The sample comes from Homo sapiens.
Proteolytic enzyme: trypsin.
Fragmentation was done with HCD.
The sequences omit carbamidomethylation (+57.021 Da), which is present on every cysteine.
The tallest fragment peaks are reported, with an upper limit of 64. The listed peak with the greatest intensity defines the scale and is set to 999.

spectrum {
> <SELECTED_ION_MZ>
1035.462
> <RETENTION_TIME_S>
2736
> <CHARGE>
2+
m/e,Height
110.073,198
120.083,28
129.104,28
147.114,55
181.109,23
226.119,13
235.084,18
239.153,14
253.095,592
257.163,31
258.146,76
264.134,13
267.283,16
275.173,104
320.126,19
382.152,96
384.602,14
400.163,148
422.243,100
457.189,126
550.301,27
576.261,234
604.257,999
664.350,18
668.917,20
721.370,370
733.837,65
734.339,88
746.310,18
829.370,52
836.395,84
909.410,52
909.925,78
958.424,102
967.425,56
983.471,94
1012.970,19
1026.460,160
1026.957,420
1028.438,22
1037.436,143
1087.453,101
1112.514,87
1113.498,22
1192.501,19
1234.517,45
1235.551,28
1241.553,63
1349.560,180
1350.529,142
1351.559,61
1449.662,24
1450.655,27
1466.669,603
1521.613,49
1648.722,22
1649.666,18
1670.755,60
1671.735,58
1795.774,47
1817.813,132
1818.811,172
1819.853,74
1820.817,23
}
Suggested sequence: HDFGFPQEEFDGNQFQK [firm]
Elemental formula: C94H124N24O30 | Share of listed intensity explained: 86% | Backbone bonds with an ion: 14 of 16 | Observed mass: 2068.909 Da
Peak identities:
mz,ion
604.26,b(5)+
1466.67,y(12)+
253.10,b(2)+
1026.96,p-NH3++
721.37,y(6)+
576.26,a(5)+
110.07,immonium H
1349.56,b(11)+
1818.81,y(15)+ isotope
1026.46,p-H2O++
400.16,b(3)+
1817.81,y(15)+
457.19,b(4)+
275.17,y(2)+
958.42,b(8)+
1087.45,b(9)+
422.24,y(3)+
382.15,b(3)-H2O+
983.47,y(8)+
734.34,y(12)++ isotope
1112.51,y(9)+
836.40,y(7)+
258.15,y(2)-NH3+
733.84,y(12)++
1241.55,y(10)+
1670.76,y(14)+
147.11,y(1)+
829.37,b(7)+
909.41,y(15)++
1795.77,b(15)+
1234.52,b(10)+
257.16,y(2)-H2O+
129.10,y(1)-H2O+
120.08,immonium F
550.30,y(4)+
1450.66,y(12)-NH3+ isotope
1449.66,y(12)-NH3+
320.13,DFG internal
746.31,PQEEFD internal
235.08,b(2)-H2O+
664.35,y(5)+
226.12,PQ internal